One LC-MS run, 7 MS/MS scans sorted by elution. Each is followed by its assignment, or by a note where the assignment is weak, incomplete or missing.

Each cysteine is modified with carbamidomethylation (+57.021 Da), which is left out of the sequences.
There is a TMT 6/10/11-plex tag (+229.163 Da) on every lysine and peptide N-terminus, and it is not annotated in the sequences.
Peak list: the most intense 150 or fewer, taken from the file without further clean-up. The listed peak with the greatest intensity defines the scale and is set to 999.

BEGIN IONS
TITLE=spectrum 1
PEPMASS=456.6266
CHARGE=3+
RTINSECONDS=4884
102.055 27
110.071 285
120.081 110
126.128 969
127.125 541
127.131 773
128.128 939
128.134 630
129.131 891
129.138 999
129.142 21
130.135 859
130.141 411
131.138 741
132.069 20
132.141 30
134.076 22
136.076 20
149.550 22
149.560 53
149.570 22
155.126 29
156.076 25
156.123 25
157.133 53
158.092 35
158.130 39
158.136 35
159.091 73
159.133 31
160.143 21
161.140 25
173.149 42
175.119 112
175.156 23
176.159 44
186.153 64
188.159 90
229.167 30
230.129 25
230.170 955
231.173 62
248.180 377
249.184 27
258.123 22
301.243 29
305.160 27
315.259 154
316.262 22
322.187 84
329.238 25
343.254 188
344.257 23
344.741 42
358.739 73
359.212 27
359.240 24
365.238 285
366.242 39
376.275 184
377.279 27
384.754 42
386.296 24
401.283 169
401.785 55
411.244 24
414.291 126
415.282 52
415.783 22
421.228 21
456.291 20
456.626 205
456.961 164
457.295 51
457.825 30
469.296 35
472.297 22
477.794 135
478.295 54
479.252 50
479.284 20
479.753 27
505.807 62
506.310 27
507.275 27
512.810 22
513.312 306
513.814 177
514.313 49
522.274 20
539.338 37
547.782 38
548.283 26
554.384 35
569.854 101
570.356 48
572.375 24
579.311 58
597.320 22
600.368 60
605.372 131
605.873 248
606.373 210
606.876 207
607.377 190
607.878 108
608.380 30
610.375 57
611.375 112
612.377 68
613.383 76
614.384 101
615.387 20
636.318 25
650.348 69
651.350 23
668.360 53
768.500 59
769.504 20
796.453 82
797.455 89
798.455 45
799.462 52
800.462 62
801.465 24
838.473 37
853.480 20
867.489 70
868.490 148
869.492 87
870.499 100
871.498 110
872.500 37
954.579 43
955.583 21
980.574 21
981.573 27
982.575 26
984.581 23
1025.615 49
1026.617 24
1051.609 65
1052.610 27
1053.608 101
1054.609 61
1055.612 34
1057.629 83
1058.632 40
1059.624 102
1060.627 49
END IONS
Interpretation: IAEHRRK (leaning, 80%)
Measured neutral mass: 1366.858 Da
Fragment assignments: 376.275: y1, 344.741: y3(2+), 954.579: y5, 477.794: y5(2+), 1025.615: y6, 513.312: y6(2+), 343.254: b1, 414.291: b2, 315.259: a1, 386.296: a2, 456.626: parent(3+), 579.311: int. EHRR, 102.055: Imm-E, 110.071: Imm-H, 230.170: whole tag, 126.128: tag reporter, 127.125: tag reporter, 127.131: tag reporter, 128.128: tag reporter, 128.134: tag reporter, 129.131: tag reporter, 129.138: tag reporter, 129.142: tag reporter, 130.135: tag reporter, 130.141: tag reporter, 131.138: tag reporter, 132.141: tag reporter isotope, 231.173: whole tag isotope, 316.262: a1 isotope, 344.257: b1 isotope, 377.279: y1 isotope, 456.961: parent(3+) isotope, 457.295: parent(3+) 2nd isotope, 478.295: y5(2+) isotope, 513.814: y6(2+) isotope, 514.313: y6(2+) 2nd isotope, 955.583: y5 isotope, 1026.617: y6 isotope

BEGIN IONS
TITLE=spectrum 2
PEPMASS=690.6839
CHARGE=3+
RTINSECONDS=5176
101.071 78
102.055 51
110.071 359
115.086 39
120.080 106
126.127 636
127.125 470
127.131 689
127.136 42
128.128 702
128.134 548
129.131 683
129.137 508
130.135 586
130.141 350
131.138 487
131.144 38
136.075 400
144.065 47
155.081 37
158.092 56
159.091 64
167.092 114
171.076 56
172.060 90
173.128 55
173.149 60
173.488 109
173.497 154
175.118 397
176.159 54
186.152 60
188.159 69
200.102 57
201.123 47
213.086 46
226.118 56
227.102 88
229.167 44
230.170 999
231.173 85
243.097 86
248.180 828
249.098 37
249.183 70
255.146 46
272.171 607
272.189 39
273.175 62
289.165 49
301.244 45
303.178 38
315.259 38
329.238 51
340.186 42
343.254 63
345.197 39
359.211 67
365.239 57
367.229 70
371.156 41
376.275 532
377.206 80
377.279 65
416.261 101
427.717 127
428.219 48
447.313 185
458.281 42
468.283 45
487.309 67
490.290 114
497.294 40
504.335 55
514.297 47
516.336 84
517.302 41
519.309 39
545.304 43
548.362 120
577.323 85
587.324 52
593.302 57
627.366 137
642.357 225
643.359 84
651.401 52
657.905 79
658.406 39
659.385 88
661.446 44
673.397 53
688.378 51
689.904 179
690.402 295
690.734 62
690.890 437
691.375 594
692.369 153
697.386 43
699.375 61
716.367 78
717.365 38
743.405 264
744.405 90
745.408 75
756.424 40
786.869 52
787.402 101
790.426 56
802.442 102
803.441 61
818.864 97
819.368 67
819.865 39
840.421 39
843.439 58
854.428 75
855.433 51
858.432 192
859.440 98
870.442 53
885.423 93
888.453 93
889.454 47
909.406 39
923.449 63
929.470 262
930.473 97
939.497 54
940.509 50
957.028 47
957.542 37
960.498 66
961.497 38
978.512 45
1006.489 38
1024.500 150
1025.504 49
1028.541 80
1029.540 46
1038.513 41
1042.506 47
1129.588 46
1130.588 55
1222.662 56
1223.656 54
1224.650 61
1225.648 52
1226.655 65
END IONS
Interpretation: M[+15.9949]LSNYSTVADTPEIQR (confident, 99%)
Mods: oxidation on M1; Bond coverage: 14 of 15; Measured neutral mass: 2069.030 Da
Fragment assignments: 175.118: y1, 303.178: y2, 416.261: y3, 545.304: y4, 642.357: y5, 743.405: y6, 858.432: y7, 929.470: y8, 1028.541: y9, 1129.588: y10, 377.206: b1, 490.290: b2, 577.323: b3, 854.428: b5, 1042.506: b7, 158.092: y1-NH3, 840.421: y7-H2O, 627.366: b4-CH4SO, 790.426: b5-CH4SO, 923.449: b6-H2O, 978.512: b7-CH4SO, 1024.500: b7-H2O, 340.186: int. PEI, 101.071: Imm-Q, 102.055: Imm-E, 136.075: Imm-Y, 230.170: whole tag, 126.127: tag reporter, 127.125: tag reporter, 127.131: tag reporter, 127.136: tag reporter, 128.128: tag reporter, 128.134: tag reporter, 129.131: tag reporter, 129.137: tag reporter, 130.135: tag reporter, 130.141: tag reporter, 131.138: tag reporter, 131.144: tag reporter, 231.173: whole tag isotope, 643.359: y5 isotope, 744.405: y6 isotope, 745.408: y6 2nd isotope, 855.433: b5 isotope, 859.440: y7 isotope, 930.473: y8 isotope, 1025.504: b7-H2O isotope, 1029.540: y9 isotope, 1130.588: y10 isotope

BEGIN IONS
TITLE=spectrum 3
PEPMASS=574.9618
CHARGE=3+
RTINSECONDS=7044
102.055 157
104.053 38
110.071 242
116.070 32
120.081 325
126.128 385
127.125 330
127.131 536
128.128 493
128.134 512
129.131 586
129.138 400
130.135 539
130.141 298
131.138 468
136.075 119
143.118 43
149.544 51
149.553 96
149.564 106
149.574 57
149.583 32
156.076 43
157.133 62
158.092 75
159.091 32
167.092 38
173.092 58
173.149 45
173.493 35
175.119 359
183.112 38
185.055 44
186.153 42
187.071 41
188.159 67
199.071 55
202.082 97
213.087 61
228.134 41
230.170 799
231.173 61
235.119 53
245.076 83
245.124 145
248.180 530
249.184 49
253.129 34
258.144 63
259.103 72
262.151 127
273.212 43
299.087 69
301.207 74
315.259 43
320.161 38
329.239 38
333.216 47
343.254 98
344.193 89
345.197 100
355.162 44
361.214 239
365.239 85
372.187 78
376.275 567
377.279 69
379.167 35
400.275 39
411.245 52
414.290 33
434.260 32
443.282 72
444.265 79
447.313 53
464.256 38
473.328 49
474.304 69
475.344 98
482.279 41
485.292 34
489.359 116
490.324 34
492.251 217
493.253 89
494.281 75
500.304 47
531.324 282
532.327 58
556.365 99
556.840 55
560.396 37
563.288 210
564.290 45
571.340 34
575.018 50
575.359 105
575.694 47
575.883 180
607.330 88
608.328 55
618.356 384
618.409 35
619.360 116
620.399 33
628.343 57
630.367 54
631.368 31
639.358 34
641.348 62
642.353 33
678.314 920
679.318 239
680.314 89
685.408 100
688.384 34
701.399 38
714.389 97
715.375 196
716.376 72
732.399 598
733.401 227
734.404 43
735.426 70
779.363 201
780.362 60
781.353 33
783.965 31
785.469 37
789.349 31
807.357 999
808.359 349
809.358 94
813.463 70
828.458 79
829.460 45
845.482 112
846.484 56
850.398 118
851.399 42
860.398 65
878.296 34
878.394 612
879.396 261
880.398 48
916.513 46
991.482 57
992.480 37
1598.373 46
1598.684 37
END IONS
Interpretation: MMADEALNSGLVSR (confident, 99%)
Mods: only the fixed ones; Bond coverage: 12 of 13; Measured neutral mass: 1721.864 Da
Fragment assignments: 175.119: y1, 262.151: y2, 474.304: y4, 531.324: y5, 618.356: y6, 732.399: y7, 845.482: y8, 916.513: y9, 361.214: b1, 492.251: b2, 563.288: b3, 678.314: b4, 807.357: b5, 878.394: b6, 991.482: b7, 158.092: y1-NH3, 245.124: y2-NH3, 344.193: y3-NH3, 714.389: y7-H2O, 715.375: y7-NH3, 828.458: y8-NH3, 789.349: b5-H2O, 333.216: a1, 464.256: a2, 779.363: a5, 850.398: a6, 187.071: int. AD, 202.082: int. NS, 228.134: int. LN, 245.076: int. DE, 258.144: int. SGL, 259.103: int. NSG, 372.187: int. LNSG, 102.055: Imm-E, 104.053: Imm-M, 230.170: whole tag, 126.128: tag reporter, 127.125: tag reporter, 127.131: tag reporter, 128.128: tag reporter, 128.134: tag reporter, 129.131: tag reporter, 129.138: tag reporter, 130.135: tag reporter, 130.141: tag reporter, 131.138: tag reporter, 231.173: whole tag isotope, 493.253: b2 isotope, 532.327: y5 isotope, 564.290: b3 isotope, 619.360: y6 isotope, 679.318: b4 isotope, 716.376: y7-NH3 isotope, 733.401: y7 isotope, 734.404: y7 2nd isotope, 780.362: a5 isotope, 808.359: b5 isotope, 809.358: b5 2nd isotope, 829.460: y8-NH3 isotope, 846.484: y8 isotope, 851.399: a6 isotope, 879.396: b6 isotope, 880.398: b6 2nd isotope, 992.480: b7 isotope

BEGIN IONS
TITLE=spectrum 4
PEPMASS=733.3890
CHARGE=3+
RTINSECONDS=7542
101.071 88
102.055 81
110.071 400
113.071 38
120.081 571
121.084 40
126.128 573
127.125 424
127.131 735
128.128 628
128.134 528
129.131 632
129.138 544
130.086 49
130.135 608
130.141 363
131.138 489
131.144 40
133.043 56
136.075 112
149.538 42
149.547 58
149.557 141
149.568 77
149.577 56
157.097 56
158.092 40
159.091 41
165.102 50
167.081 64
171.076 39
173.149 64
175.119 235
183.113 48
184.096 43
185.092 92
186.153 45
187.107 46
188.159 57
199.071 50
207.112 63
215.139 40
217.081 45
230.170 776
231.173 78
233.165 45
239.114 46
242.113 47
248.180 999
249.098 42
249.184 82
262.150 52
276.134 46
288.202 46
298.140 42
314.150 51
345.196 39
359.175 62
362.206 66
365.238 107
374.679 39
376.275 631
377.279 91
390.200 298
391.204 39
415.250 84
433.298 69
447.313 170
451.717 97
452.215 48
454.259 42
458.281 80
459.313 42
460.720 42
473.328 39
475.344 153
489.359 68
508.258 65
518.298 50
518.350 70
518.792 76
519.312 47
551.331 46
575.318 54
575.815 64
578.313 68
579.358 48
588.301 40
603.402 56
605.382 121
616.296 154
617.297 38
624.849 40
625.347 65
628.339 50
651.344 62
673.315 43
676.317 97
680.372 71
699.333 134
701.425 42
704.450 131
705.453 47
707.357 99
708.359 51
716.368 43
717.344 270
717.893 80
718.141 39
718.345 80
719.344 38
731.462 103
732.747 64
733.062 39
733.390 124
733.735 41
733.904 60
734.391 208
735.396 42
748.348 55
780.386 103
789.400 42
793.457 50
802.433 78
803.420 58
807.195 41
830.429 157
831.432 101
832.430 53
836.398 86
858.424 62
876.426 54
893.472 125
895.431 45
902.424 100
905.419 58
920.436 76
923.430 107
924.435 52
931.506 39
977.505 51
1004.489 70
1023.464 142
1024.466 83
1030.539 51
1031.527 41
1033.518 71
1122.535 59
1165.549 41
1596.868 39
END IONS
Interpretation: ADM[+15.9949]GGAATICSTIVSAAK (fairly confident, 90%)
Mods: oxidation on M3; Bond coverage: 8 of 17; Measured neutral mass: 2197.145 Da
Fragment assignments: 376.275: y1, 447.313: y2, 518.350: y3, 605.382: y4, 704.450: y5, 748.348: b6, 920.436: b8, 1033.518: b9, 902.424: b8-H2O, 733.390: parent(3+), 133.043: Imm-C(cam), 230.170: whole tag, 126.128: tag reporter, 127.125: tag reporter, 127.131: tag reporter, 128.128: tag reporter, 128.134: tag reporter, 129.131: tag reporter, 129.138: tag reporter, 130.135: tag reporter, 130.141: tag reporter, 131.138: tag reporter, 131.144: tag reporter, 231.173: whole tag isotope, 377.279: y1 isotope, 705.453: y5 isotope

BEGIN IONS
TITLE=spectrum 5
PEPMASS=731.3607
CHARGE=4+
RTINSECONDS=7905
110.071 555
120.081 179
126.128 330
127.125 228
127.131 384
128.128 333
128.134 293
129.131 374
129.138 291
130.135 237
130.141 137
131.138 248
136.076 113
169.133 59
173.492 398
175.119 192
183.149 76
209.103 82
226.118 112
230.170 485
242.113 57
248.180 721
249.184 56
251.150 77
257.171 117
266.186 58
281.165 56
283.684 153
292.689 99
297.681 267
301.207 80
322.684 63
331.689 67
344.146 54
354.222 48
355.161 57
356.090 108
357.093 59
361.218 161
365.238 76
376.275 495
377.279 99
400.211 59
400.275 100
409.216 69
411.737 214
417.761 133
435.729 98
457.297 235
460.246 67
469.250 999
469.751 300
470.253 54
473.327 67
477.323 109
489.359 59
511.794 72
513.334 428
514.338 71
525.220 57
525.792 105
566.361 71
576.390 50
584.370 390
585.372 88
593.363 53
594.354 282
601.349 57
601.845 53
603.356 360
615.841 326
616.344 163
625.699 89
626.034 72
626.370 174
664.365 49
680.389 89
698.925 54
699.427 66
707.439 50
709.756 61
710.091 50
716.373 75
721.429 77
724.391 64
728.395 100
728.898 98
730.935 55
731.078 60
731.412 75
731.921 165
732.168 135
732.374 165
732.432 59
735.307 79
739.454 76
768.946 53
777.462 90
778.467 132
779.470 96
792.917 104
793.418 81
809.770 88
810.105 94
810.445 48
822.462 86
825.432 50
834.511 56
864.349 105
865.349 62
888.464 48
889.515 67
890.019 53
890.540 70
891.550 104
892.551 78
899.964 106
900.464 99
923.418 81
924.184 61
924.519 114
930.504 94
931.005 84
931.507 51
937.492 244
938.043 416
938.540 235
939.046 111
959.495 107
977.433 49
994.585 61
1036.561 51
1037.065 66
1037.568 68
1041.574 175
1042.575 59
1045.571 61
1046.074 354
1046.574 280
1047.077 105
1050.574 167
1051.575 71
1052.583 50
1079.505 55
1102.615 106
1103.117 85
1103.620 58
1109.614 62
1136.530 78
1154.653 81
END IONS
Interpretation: KYYSTEPQEVDFLECAEEAR (fairly confident, 90%)
Mods: only the fixed ones; Bond coverage: 9 of 19; Measured neutral mass: 2921.414 Da
Fragment assignments: 175.119: y1, 735.307: y6, 864.349: y7, 977.433: y8, 615.841: b6(2+), 664.365: b7(2+), 728.395: b8(2+), 792.917: b9(2+), 899.964: b11(2+), 120.081: Imm-F, 136.076: Imm-Y, 230.170: whole tag, 126.128: tag reporter, 127.125: tag reporter, 127.131: tag reporter, 128.128: tag reporter, 128.134: tag reporter, 129.131: tag reporter, 129.138: tag reporter, 130.135: tag reporter, 130.141: tag reporter, 131.138: tag reporter, 616.344: b6(2+) isotope, 728.898: b8(2+) isotope, 793.418: b9(2+) isotope, 865.349: y7 isotope, 900.464: b11(2+) isotope
Further peaks fit a co-eluting peptide: GTGGVDTAAVGGVFDVSNADR [z=3] - 601.349: b5, 716.373: b6, 888.464: b8, 923.418: y8, 959.495: b9, 1079.505: y10, 1136.530: y11

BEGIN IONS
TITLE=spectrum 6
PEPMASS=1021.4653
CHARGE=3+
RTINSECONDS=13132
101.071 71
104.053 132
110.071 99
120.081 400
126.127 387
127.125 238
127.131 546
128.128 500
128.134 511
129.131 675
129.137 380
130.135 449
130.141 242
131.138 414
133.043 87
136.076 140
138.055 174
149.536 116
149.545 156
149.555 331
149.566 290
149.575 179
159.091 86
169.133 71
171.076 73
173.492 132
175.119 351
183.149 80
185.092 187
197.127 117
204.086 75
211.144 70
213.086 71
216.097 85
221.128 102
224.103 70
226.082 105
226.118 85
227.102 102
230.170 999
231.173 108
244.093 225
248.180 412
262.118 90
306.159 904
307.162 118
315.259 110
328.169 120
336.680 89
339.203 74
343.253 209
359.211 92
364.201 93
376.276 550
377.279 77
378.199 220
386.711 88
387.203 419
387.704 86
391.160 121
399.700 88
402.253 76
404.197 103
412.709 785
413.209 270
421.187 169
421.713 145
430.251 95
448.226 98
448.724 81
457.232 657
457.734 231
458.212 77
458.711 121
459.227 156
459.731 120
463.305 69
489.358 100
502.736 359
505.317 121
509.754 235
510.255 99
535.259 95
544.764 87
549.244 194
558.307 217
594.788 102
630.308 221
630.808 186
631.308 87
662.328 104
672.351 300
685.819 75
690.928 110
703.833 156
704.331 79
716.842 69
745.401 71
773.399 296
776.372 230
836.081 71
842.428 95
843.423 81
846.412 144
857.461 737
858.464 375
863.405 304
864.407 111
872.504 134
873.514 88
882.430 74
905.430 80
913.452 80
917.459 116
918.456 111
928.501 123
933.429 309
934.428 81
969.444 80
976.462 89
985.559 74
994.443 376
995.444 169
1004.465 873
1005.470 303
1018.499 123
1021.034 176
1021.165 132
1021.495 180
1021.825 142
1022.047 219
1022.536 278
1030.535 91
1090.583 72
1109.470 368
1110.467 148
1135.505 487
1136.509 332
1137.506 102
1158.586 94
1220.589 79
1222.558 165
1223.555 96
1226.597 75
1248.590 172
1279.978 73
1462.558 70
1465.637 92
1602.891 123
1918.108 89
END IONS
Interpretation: EAQNTCAMLTTFNEIDMSNIQDMR (confident, 99%)
Mods: only the fixed ones; Bond coverage: 20 of 23; Measured neutral mass: 3061.374 Da
Fragment assignments: 175.119: y1, 306.159: y2, 421.187: y3, 549.244: y4, 662.328: y5, 776.372: y6, 863.405: y7, 994.443: y8, 1109.470: y9, 1222.558: y10, 1465.637: y12, 359.211: b1, 430.251: b2, 558.307: b3, 672.351: b4, 773.399: b5, 933.429: b6, 1004.465: b7, 1135.505: b8, 1248.590: b9, 402.253: a2, 745.401: a5, 905.430: a6, 1220.589: a9, 391.160: int. FNE, 101.071: Imm-Q, 104.053: Imm-M, 120.081: Imm-F, 133.043: Imm-C(cam), 230.170: whole tag, 126.127: tag reporter, 127.125: tag reporter, 127.131: tag reporter, 128.128: tag reporter, 128.134: tag reporter, 129.131: tag reporter, 129.137: tag reporter, 130.135: tag reporter, 130.141: tag reporter, 131.138: tag reporter, 231.173: whole tag isotope, 307.162: y2 isotope, 864.407: y7 isotope, 934.428: b6 isotope, 995.444: y8 isotope, 1005.470: b7 isotope, 1110.467: y9 isotope, 1136.509: b8 isotope, 1137.506: b8 2nd isotope, 1223.555: y10 isotope

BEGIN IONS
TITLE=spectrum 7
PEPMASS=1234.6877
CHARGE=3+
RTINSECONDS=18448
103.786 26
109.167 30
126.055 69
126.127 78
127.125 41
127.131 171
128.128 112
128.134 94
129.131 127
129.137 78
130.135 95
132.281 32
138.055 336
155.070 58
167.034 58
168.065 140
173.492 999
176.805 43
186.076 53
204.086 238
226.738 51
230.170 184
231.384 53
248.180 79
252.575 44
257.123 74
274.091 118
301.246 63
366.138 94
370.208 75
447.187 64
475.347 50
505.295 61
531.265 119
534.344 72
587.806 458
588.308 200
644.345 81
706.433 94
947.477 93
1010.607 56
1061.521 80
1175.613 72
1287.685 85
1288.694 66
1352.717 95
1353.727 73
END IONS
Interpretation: FQVNNDNLLLLQQISLPAVPGEYSITATGK (tentative, 60%)
Measured neutral mass: 3701.041 Da
Fragment assignments: 534.344: y3, 706.433: y5, 1352.717: y11, 505.295: b2, 947.477: b6, 1061.521: b7, 1287.685: b9, 230.170: whole tag, 126.127: tag reporter, 127.125: tag reporter, 127.131: tag reporter, 128.128: tag reporter, 128.134: tag reporter, 129.131: tag reporter, 129.137: tag reporter, 130.135: tag reporter, 1288.694: b9 isotope, 1353.727: y11 isotope

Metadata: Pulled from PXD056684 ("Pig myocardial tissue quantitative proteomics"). Source species: Sus scrofa domesticus. The sample: strain: Large White; material: myocardial tissue. Protease: trypsin. The mass spectrometer used was Orbitrap Fusion, with HCD as the fragmentation method.